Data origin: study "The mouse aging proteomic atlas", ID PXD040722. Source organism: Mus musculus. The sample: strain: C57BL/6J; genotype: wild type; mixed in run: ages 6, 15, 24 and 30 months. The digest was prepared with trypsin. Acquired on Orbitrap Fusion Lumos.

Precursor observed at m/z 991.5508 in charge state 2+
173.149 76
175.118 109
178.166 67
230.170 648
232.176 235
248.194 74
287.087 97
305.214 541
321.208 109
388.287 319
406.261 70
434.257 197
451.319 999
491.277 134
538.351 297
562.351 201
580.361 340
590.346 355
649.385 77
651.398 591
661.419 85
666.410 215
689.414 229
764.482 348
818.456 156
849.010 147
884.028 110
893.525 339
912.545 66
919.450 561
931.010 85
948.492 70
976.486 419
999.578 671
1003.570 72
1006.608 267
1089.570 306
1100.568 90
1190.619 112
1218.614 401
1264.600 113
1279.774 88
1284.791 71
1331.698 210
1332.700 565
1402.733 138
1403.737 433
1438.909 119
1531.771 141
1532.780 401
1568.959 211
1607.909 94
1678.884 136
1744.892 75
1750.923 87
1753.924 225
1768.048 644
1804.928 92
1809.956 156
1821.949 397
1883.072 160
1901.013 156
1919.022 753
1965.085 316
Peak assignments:
451.319: y1
651.398: y3
305.214: intact tag
976.486: b5
1218.614: b7
764.482: y4
580.361: y2
893.525: y5
1089.570: b6
1006.608: y6
1331.698: b8
562.351: y2-H2O
1531.771: b10
1402.733: b9
491.277: b2
1190.619: a7
948.492: a5
Interpretation: (+304.21)-DAQEK(+100.02)LELAEK(+304.21) - very likely
Theoretical neutral mass: 1981.0865 Da
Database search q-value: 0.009
Residues whose order the peaks leave open: D1-A2, Q3-K5